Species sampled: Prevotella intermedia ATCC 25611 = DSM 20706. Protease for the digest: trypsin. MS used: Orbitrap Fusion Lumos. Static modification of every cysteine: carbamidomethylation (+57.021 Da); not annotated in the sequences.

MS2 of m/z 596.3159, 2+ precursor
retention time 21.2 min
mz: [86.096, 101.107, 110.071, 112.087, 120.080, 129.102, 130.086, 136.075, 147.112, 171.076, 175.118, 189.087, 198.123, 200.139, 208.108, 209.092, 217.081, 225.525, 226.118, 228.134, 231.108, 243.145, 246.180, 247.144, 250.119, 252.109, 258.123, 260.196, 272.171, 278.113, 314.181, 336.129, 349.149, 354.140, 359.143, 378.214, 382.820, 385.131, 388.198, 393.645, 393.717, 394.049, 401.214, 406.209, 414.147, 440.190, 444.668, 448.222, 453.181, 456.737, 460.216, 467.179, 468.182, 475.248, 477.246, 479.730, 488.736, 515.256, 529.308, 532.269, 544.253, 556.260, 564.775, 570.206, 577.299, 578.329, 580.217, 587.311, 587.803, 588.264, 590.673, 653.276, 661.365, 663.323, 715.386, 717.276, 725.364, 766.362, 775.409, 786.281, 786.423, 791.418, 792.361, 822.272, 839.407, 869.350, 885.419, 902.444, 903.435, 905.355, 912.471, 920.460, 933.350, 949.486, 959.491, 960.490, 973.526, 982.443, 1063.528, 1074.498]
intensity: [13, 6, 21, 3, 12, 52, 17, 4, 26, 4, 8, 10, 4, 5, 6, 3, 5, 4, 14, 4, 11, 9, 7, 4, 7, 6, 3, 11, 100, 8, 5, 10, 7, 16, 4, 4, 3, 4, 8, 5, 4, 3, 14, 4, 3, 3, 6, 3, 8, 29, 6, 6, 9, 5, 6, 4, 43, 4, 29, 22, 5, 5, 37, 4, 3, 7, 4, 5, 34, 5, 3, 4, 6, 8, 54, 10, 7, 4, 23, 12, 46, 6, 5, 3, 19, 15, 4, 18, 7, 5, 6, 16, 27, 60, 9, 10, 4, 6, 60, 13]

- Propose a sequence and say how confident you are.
  KNYAWKEPR
Reliability: secure, 99%

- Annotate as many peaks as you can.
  {"y2": 272.171, "y8": 1063.528, "y7": 949.486, "y5": 715.386, "y6": 786.423, "prec-NH3 2+": 587.803, "y4": 529.308, "y8 2+": 532.269, "b7-H2O": 902.444, "b7": 920.460, "y3": 401.214, "b2-NH3": 226.118, "b2": 243.145, "y1": 175.118, "b5": 663.323, "int NY": 278.113, "b3-H2O": 388.198, "b7-NH3": 903.435, "int NY-CO": 250.119, "int NYA": 349.149, "b4-NH3": 460.216, "b4": 477.246, "b6": 791.418, "a1": 101.107, "y7 2+": 475.248, "prec-H2O 2+": 587.311, "imm. Y": 136.075, "b3": 406.209, "a3": 378.214, "y6 2+": 393.717, "int AWKE": 515.256, "imm. R-NH3": 112.087, "int AW": 258.123}
Further peaks fit a co-eluting peptide: SEHNM(+15.99)GNFIK (2+, m/z 596.77): y1 147.112, b2 217.081, y2 260.196, b3 354.140, b4 468.182, y5 578.329, y6 725.364, b7 786.281, y7 839.407, b8 933.350